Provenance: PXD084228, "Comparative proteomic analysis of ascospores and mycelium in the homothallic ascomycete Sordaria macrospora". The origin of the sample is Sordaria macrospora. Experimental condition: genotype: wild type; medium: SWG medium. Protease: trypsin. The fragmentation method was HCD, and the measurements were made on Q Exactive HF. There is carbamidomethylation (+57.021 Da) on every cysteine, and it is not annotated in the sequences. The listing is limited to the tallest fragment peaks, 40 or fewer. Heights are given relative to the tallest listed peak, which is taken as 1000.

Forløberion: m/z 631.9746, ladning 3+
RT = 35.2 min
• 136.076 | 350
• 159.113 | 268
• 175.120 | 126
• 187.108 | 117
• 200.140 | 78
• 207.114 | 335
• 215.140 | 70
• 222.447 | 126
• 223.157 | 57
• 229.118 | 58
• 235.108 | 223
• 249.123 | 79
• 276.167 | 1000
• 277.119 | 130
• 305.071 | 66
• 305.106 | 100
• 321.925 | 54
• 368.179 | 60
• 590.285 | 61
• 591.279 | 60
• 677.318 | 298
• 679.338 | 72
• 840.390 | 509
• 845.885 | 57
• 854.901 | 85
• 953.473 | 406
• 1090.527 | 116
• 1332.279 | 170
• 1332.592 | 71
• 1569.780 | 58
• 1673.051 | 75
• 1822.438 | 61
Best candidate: VSFELNNHLYSAQDTR
Chance of being right: 0.99
Modified residues: none
Formula: C82H124N24O28
Calculated mass: 1892.9017 Da
Precursor error: +0.1 ppm
Backbone bonds with an ion: 8 of 15
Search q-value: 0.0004
Taxon: Sordaria macrospora
Stretches of unproven order: V1-S2, F3-N7, A12-D14
Labelled peaks:
  276.167 y2+
  840.390 y7+
  953.473 y8+
  136.076 Imm-Y
  207.114 SF-CO internal
  677.318 y6+
  159.113 a2+
  235.108 SF internal
  277.119 FE internal
  175.120 y1+
  187.108 b2+
  1090.527 y9+
  249.123 FE-CO internal
  679.338 b12-H2O++
  590.285 y5+
  845.885 y14-NH3++